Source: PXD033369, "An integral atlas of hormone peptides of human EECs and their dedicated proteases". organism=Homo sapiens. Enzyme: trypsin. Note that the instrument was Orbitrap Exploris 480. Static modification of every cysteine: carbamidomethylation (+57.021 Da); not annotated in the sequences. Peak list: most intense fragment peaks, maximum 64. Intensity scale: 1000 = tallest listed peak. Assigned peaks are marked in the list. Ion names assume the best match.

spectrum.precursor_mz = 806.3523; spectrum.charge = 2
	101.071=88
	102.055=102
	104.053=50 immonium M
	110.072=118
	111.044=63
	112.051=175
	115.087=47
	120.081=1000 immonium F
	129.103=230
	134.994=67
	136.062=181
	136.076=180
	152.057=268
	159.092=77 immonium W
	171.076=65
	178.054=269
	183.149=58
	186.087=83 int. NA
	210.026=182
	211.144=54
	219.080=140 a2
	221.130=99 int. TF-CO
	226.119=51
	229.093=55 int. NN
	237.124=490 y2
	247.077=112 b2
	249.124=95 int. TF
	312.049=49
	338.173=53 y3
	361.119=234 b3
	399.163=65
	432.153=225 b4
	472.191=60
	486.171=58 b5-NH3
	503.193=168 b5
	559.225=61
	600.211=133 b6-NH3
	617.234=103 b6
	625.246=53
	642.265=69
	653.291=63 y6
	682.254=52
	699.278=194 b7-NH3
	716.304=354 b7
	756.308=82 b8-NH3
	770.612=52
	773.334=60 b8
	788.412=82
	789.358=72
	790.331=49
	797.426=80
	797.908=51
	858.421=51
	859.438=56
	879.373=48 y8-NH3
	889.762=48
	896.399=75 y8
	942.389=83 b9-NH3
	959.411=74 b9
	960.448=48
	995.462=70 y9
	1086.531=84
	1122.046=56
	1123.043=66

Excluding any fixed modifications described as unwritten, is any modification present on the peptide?
No, nothing to report.

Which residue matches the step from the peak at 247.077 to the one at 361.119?
Observed difference: 114.042. Matching residue: asparagine (N). Residue mass: 114.043.

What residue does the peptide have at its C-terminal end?
A = alanine.

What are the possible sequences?
DMNAANVGWNNSTFA
Confidence: 99%
Competing matches: none

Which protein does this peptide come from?
Macrophage migration inhibitory factor (MIF, P14174), residues 101 to 115.

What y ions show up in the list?
y2, y3, y6, y8 and y9.

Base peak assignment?
The annotation at m/z 120.081 is immonium F, which stands for the immonium ion of phenylalanine.

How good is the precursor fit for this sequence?
The calculated m/z equals 806.3465; accordingly, the error equals +7.2 ppm.